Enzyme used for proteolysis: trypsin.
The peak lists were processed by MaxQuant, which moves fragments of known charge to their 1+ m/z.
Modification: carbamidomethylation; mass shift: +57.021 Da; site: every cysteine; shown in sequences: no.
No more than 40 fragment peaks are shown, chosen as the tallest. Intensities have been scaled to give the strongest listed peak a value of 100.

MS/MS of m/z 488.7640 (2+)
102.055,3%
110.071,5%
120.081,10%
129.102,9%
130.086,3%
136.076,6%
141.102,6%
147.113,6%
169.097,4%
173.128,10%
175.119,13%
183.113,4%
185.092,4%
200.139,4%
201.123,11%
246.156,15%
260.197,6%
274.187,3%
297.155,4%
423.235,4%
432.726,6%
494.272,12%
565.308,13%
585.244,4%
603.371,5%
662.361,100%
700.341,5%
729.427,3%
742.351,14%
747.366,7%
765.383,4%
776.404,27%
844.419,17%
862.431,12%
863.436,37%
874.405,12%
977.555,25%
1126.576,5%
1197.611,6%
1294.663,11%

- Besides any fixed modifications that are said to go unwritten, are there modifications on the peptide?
  No.

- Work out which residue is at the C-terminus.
  Arginine (R).

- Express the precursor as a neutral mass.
  From (m/z − 1.00728) × 2 we get 975.513 Da.

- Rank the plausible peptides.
  ISNPAAFTR
Probability: 0.99

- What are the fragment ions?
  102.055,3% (?)
110.071,5% (?)
120.081,10% (immonium F)
129.102,9% (?)
130.086,3% (?)
136.076,6% (?)
141.102,6% (int PA-CO)
147.113,6% (?)
169.097,4% (int PA)
173.128,10% (a2)
175.119,13% (y1)
183.113,4% (b2-H2O)
185.092,4% (?)
200.139,4% (?)
201.123,11% (b2)
246.156,15% (?)
260.197,6% (?)
274.187,3% (?)
297.155,4% (b3-H2O)
423.235,4% (y3)
432.726,6% (?)
494.272,12% (y4)
565.308,13% (y5)
585.244,4% (?)
603.371,5% (?)
662.361,100% (y6)
700.341,5% (?)
729.427,3% (?)
742.351,14% (?)
747.366,7% (?)
765.383,4% (?)
776.404,27% (y7)
844.419,17% (?)
862.431,12% (?)
863.436,37% (y8)
874.405,12% (?)
977.555,25% (?)
1126.576,5% (?)
1197.611,6% (?)
1294.663,11% (?)

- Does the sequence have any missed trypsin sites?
  No.

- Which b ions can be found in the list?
  b2.

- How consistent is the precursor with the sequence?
  Error in ppm: -0.3 (calculated m/z 488.7642).